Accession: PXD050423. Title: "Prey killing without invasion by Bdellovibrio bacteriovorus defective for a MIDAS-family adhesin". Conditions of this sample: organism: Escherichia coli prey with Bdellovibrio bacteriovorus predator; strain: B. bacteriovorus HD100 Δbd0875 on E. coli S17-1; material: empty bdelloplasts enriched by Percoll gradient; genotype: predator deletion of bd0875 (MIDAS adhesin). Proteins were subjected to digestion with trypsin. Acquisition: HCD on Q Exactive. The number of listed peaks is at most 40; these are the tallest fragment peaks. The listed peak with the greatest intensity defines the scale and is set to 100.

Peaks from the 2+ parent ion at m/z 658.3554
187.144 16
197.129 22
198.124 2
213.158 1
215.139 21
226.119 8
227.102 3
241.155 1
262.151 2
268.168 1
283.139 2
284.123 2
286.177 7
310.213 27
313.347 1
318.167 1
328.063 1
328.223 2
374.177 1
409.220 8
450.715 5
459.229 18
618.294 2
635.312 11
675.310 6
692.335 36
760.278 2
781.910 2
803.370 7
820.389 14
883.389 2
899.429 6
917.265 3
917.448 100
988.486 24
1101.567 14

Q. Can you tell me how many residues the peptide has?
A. 12 residues.

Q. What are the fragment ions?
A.
262.151,y2
409.220,y3
635.312,y5
692.335,y6
820.389,y7
917.448,y8
459.229,y8²⁺
988.486,y9
1101.567,y10
215.139,b2
328.223,b3
618.294,y5-NH3
675.310,y6-NH3
803.370,y7-NH3
899.429,y8-H2O
450.715,y8-NH3²⁺
197.129,b2-H2O
310.213,b3-H2O
187.144,a2
198.124,internal PQ-CO
226.119,internal PQ
227.102,internal PE
268.168,internal TIA-H2O
283.139,internal PQG
284.123,internal GPE
286.177,internal TIA

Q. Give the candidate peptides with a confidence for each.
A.
1. ITIAPQGPEFSR, 99%